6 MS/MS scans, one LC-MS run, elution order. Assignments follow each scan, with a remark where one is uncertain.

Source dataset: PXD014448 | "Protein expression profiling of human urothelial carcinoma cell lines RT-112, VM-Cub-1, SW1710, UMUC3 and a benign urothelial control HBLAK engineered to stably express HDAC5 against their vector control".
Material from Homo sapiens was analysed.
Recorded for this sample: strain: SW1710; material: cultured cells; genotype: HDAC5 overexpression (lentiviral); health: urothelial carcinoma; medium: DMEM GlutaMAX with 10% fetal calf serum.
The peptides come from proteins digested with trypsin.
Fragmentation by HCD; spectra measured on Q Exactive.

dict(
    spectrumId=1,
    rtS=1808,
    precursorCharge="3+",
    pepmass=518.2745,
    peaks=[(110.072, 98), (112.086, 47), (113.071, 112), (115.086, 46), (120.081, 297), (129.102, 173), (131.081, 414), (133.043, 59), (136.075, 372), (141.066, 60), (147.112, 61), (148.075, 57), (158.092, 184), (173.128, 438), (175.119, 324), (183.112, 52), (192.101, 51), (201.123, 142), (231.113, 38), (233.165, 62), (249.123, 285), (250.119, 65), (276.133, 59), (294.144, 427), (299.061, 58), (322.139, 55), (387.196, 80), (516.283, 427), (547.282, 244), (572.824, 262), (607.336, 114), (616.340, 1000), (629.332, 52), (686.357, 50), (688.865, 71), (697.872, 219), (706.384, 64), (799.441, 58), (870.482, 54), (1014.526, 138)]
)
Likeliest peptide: FQFVSGADEK(cam)VLR (25%) or FQFVSGADE(cam)KVLR (5%) or FQFVSGAD(cam)EKVLR (5%)
The doubt is over which residue is modified.
Observed mass: 1551.802 Da
Fragment annotation for the leading candidate: y1 175.12, y9²⁺ 516.28, b2 276.13, y1-NH3 158.09, y6-NH3 799.44, y7-NH3 870.48, y9-NH3 1014.53, immonium R-NH3 112.09, immonium F 120.08

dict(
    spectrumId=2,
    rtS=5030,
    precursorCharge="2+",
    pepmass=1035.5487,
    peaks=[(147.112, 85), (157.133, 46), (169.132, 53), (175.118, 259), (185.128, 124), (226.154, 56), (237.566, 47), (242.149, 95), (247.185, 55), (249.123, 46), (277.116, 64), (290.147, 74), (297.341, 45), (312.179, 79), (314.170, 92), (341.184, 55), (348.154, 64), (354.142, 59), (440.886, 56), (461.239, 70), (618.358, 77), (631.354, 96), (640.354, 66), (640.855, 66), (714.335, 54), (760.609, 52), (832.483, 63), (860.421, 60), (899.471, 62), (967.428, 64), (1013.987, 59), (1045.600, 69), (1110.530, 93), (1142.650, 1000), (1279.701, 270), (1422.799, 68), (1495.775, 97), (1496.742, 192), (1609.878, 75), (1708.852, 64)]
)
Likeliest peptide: LAEFLSEHPNVTLTISAAR isolated at M+1 (75%)
Observed mass: 2069.083 Da (M+1 peak)
Fragment annotation: y1 175.12, y6 618.36, y8 832.48, y10 1045.60, y11 1142.65, y12 1279.70, y12²⁺ 640.35, y14 1495.78, b2 185.13, b3 314.17, b4 461.24, y12-H2O²⁺ 631.35, a2 157.13, internal EF-CO 249.12, internal EF 277.12, internal AEF 348.15, internal SEH 354.14, y12²⁺+i 640.86

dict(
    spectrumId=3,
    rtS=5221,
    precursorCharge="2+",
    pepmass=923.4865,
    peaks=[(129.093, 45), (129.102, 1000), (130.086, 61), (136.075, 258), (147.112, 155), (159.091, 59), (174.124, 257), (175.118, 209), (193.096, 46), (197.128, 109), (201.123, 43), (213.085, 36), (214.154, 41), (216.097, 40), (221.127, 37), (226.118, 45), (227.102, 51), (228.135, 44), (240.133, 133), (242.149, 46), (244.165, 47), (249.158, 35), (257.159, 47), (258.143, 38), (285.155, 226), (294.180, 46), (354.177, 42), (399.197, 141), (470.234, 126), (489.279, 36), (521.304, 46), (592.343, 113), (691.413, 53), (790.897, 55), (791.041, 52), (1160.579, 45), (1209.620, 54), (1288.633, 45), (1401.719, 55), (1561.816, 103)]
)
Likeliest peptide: (cam)-VQGGALEDSQLVAGVAFK (40%)
Observed mass: 1844.958 Da
Fragment annotation: y1 147.11, y2 294.18, y5 521.30, y6 592.34, y7 691.41, y16 1561.82, b2 285.16, b4 399.20, b5 470.23, y1-NH3 130.09, a1 129.10, a2 257.16, internal QL-CO 214.15, internal SQ 216.10, internal VAG 228.14, internal QL 242.15

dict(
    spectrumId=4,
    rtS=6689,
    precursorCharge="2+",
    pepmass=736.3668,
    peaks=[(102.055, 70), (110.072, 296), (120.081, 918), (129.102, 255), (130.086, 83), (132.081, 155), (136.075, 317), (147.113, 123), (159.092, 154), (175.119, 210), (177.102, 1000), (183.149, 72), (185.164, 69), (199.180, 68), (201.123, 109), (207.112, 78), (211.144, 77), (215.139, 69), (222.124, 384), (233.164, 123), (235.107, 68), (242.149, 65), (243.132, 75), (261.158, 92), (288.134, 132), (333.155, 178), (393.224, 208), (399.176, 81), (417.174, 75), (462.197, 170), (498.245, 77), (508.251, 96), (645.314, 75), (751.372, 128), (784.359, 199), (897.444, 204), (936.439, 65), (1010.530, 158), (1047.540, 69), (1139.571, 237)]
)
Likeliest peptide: (cam)-FQELIFEDFAR (70%)
Observed mass: 1470.719 Da
Fragment annotation: y1 175.12, y3 393.22, y4 508.25, y6 784.36, y7 897.44, y8 1010.53, y9 1139.57, b2 333.16, b3 462.20, a1 177.10, internal EL-CO 215.14, internal IF-CO 233.16, internal EL 243.13, internal IF 261.16, immonium E 102.06, immonium F 120.08

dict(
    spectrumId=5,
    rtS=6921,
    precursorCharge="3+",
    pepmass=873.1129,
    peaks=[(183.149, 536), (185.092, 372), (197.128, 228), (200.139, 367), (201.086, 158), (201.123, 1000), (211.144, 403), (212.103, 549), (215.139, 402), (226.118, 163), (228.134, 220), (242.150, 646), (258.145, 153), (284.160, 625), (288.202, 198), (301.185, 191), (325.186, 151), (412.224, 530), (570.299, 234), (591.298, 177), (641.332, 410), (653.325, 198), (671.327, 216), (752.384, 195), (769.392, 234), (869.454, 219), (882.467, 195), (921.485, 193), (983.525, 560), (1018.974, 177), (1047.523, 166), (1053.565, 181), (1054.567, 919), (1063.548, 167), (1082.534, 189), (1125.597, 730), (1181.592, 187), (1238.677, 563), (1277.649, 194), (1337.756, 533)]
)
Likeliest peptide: no confident match
Observed mass: 2616.317 Da

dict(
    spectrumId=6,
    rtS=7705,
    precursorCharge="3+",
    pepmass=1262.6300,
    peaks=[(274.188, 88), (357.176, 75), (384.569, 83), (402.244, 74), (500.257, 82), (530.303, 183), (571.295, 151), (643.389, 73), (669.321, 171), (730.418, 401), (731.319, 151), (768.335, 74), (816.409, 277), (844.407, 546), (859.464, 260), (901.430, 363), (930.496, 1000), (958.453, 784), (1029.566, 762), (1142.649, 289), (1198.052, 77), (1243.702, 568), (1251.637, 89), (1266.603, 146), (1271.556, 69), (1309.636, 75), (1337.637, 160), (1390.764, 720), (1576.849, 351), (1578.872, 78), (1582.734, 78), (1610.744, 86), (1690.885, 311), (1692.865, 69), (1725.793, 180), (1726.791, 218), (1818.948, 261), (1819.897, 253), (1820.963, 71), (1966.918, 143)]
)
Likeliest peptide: RQQSAC(cam)IGGPPNAC(cam)LDQLQNWFTIVAESLQQVR isolated at M+1 (99%)
Theoretical neutral mass: 3783.8573 Da | Bond coverage: 24 of 32 | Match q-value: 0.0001 | Observed mass: 3784.868 Da (M+1 peak)
Fragment annotation: y2 274.19, y3 402.24, y4 530.30, y5 643.39, y6 730.42, y7 859.46, y8 930.50, y9 1029.57, y10 1142.65, y11 1243.70, y12 1390.76, y13 1576.85, y14 1690.89, y15 1818.95, b4 500.26, b5 571.30, b6 731.32, b7 844.41, b8 901.43, b9 958.45, b12 1266.60, b13 1337.64, b13²⁺ 669.32, b15 1610.74, b16 1725.79, b18 1966.92, b21²⁺ 1198.05, y21-NH3²⁺ 1251.64, a7 816.41, a13 1309.64, internal LDQ 357.18, b16+i 1726.79